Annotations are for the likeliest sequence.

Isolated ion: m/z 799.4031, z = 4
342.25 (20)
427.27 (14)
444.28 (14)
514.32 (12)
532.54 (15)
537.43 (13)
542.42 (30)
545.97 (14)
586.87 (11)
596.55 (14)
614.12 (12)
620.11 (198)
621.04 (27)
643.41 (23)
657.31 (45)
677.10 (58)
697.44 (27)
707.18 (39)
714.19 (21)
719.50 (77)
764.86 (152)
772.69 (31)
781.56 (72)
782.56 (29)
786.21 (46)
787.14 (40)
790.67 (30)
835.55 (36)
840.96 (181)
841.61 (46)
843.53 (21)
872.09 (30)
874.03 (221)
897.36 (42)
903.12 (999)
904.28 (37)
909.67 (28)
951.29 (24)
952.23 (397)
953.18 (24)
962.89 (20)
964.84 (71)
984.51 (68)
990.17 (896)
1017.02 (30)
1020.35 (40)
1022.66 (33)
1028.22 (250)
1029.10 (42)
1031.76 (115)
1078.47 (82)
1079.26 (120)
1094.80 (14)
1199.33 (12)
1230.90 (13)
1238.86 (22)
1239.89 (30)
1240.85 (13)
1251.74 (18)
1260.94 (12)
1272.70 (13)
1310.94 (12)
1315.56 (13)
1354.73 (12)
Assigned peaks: y7 697.44, y19^2 1078.47, y19^3 719.50, y20^3 +K[+8.0142] 764.86, y22^3 +DL 840.96, y23^3 +V 874.03, y24^3 +S 903.12, y25^3 +F 952.23, y26^3 +N 990.17, y27^3 +N 1028.22, b14^2 835.55
Match: INNFSVDLK[+8.0142]PNQYQIVSYHNDTPGMVGK[+8.0142]
Estimated probability: 0.99
Formula: C129[13C]12H216N34[15N]4O44S
Monoisotopic mass: 3193.5837 Da
Cleavages seen: 10 of 27
Protein's organism: Staphylococcus aureus

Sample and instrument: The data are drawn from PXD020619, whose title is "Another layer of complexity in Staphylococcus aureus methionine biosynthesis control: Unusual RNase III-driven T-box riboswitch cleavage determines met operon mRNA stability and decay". Sample origin: Staphylococcus aureus subsp. aureus str. Newman. Sample conditions: strain: Newman; material: cells; medium: chemically defined medium without methionine; treatment: methionine addition after methionine deprivation; dose: 10 mM methionine. Proteolytic enzyme: trypsin. MS2 resolution: low (0.5 m/z tolerance).